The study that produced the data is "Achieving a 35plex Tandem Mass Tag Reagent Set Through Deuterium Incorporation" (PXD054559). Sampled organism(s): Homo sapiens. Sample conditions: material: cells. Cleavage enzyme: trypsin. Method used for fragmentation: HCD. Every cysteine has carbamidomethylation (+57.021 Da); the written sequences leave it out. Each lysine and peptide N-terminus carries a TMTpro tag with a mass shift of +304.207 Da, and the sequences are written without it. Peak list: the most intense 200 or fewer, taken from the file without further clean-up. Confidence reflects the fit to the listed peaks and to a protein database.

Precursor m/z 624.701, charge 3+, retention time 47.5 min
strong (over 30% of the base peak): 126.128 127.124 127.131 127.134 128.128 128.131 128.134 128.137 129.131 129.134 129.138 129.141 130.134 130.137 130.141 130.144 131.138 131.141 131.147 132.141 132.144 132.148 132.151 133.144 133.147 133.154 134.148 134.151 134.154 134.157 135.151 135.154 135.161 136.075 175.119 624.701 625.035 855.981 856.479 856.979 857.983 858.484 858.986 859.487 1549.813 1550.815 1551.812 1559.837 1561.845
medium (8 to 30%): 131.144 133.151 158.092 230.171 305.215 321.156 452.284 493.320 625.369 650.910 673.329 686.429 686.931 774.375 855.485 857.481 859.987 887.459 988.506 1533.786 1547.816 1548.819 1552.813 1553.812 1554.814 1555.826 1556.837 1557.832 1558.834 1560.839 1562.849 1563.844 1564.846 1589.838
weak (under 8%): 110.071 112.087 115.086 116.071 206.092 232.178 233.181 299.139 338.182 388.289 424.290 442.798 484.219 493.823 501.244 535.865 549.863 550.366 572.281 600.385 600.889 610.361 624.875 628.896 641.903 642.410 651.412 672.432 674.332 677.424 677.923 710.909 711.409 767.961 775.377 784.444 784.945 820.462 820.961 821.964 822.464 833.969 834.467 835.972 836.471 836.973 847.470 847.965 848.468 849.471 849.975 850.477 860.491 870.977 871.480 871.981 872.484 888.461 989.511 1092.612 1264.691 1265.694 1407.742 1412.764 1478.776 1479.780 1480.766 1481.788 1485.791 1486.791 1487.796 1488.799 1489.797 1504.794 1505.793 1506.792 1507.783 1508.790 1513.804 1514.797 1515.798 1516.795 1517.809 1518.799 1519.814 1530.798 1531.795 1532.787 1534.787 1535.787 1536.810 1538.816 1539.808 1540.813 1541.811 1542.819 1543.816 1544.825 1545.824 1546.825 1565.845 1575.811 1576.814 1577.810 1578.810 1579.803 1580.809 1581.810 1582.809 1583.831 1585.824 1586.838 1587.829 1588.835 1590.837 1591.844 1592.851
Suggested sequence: FKTITTAYYR [0.99]
Calculated monoisotopic mass: 1871.0802 Da; Matched intensity: 64%; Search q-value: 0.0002; Source protein: Ras-related protein Rab-13 (RAB13, P51153); Residues: 70-79; Organism: Homo sapiens; Neutral mass: 1871.081 Da; Stretches of unproven order: none
Peak labels:
- 175.119: y1 +R
- 338.182: y2 +Y
- 501.244: y3 +Y
- 572.281: y4 +A
- 673.329: y5 +T
- 774.375: y6 +T
- 887.459: y7 +I
- 988.506: y8 +T
- 710.909: y9++ +K
- 452.284: b1 +F
- 442.798: b2++ +K
- 493.320: b3++ +T
- 549.863: b4++ +I
- 600.385: b5++ +T
- 650.910: b6++ +T
- 686.429: b7++ +A
- 767.961: b8++ +Y
- 158.092: y1-NH3
- 321.156: y2-NH3
- 484.219: y3-NH3
- 641.903: b6-H2O++
- 677.424: b7-H2O++
- 424.290: a1
- 624.701: precursor+++
- 112.087: Imm-R-NH3
- 136.075: Imm-Y
- 305.215: intact tag
- 126.128: reporter ion
- 127.124: reporter ion
- 127.131: reporter ion
- 127.134: reporter ion
- 128.128: reporter ion
- 128.131: reporter ion
- 128.134: reporter ion
- 128.137: reporter ion
- 129.131: reporter ion
- 129.134: reporter ion
- 129.138: reporter ion
- 129.141: reporter ion
- 130.134: reporter ion
- 130.137: reporter ion
- 130.141: reporter ion
- 130.144: reporter ion
- 131.138: reporter ion
- 131.141: reporter ion
- 131.144: reporter ion
- 131.147: reporter ion
- 132.141: reporter ion
- 132.144: reporter ion
- 132.148: reporter ion
- 132.151: reporter ion
- 133.144: reporter ion
- 133.147: reporter ion
- 133.151: reporter ion
- 133.154: reporter ion
- 134.148: reporter ion
- 134.151: reporter ion
- 134.154: reporter ion
- 134.157: reporter ion
- 135.151: reporter ion
- 135.154: reporter ion
- 135.161: reporter ion
- 493.823: b3++ isotope
- 550.366: b4++ isotope
- 600.889: b5++ isotope
- 625.035: precursor+++ isotope
- 625.369: precursor+++ 2nd isotope
- 642.410: b6-H2O++ isotope
- 651.412: b6++ isotope
- 674.332: y5 isotope
- 677.923: b7-H2O++ isotope
- 686.931: b7++ isotope
- 711.409: y9++ isotope
- 775.377: y6 isotope
- 888.461: y7 isotope
- 989.511: y8 isotope